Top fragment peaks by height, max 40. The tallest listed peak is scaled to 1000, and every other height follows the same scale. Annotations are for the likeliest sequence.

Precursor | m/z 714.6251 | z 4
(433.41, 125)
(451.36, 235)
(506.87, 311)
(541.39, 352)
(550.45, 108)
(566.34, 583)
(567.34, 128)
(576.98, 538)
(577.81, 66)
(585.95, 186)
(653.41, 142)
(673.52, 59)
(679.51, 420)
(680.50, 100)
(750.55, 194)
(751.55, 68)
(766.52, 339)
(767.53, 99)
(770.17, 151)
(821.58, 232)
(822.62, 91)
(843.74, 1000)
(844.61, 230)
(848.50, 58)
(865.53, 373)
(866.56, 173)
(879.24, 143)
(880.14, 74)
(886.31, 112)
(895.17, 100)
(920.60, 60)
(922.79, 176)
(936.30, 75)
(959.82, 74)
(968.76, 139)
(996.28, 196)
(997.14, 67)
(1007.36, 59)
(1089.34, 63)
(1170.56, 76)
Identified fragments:
y(1)-H2O or b(5)²⁺: 433.41
y(1): 451.36
b(6)²⁺: 506.87
b(7)²⁺: 550.45
y(2): 566.34
y(2) 13C: 567.34
b(8)²⁺: 585.95
b(3): 653.41
y(3): 679.51
y(3) 13C: 680.50
y(4): 750.55
y(4) 13C: 751.55
b(4): 766.52
b(4) 13C: 767.53
y(12)²⁺: 770.17
y(5): 821.58
y(5) 13C: 822.62
y(13)²⁺: 843.74
b(5)-NH3: 848.50
b(5): 865.53
y(14)²⁺: 879.24
b(14)²⁺: 895.17
y(6): 920.60
y(15)²⁺: 922.79
b(15)²⁺: 968.76
y(16)²⁺: 996.28
b(18)²⁺: 1089.34
b(8): 1170.56
Best hit: [+304.2054]-YNALVM[+15.9949]SAFNNDAGFVAALDK[+304.2054]
Confidence in the match: very high
Modifications: an iTRAQ 8-plex tag on the N-terminus, oxidation on M6 and an iTRAQ 8-plex tag on K21 | Chemical formula: C114[13C]14H199N31[15N]2O38S | Calculated mass: 2854.4785 Da | Intensity explained: 76% | Bonds covered: 14 of 20 | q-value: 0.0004 | Protein match: Cullin-1 (Cul1, A0A8I5Y0H0) | Position in protein: 377-397 | Order not shown by the fragments: Y1-A3, N10-G14

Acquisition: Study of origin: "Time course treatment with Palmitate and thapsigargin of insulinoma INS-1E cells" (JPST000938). Sampled organism(s): Rattus rattus. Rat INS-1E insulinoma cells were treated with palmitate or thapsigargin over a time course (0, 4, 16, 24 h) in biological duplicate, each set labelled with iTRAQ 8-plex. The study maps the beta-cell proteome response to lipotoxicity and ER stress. Sample conditions: material: INS-1E insulinoma cells; strain: INS-1E. Digestion protease: trypsin. Fragmentation by CID; spectra measured on LTQ Orbitrap Velos. The fragment scans are low resolution (about ±0.5 m/z).